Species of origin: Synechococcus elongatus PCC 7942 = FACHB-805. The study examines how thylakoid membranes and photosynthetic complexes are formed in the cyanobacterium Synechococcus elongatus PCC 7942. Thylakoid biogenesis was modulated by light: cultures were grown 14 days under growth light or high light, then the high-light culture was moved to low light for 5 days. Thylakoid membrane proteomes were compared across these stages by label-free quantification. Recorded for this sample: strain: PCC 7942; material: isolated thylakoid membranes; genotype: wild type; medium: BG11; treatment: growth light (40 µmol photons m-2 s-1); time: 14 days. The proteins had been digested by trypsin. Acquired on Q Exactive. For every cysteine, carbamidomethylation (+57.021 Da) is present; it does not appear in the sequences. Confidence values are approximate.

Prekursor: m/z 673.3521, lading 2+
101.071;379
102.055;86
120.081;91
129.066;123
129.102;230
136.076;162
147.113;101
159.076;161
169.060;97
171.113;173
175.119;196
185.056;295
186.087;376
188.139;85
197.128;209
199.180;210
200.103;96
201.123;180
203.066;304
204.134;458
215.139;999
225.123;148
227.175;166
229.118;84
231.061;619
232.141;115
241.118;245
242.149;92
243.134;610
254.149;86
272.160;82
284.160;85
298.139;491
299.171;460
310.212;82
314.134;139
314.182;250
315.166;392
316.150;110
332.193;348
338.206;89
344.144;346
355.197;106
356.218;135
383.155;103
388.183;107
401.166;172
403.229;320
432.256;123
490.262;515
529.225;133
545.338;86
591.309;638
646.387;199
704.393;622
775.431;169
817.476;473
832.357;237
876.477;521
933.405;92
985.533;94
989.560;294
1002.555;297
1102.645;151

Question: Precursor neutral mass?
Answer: 1344.690 Da, found by subtracting 1.00728 from the m/z and multiplying the difference by 2.

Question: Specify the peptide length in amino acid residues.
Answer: It contains 13 residues.

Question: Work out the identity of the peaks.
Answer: 591.31 (y6); 704.39 (y7); 231.06 (b2); 490.26 (y5); 817.48 (y8); 299.17 (internal LGQ); 204.13 (y2); 315.17 (y3-NH3); 101.07 (imm. Q); 332.19 (y3); 344.14 (b3); 403.23 (y4); 203.07 (a2); 1002.56 (y10); 314.18 (y3-H2O); 129.10 (y1-H2O); 401.17 (b4); 529.23 (b5); 316.15 (a3); 388.18 (internal TSAQ); 383.16 (b4-H2O); 147.11 (y1); 985.53 (y10-NH3)

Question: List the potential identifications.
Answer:
1. DDLGQLLTSAQGK, firm, 99%
Apparently also in the isolation window: EILLTETITVGR/2 at m/z 672.89, with 175.12 (y1); 232.14 (y2); 243.13 (b2); 356.22 (b3); 432.26 (y4); 545.34 (y5); 646.39 (y6); 775.43 (y7); 876.48 (y8); 989.56 (y9); 1102.65 (y10)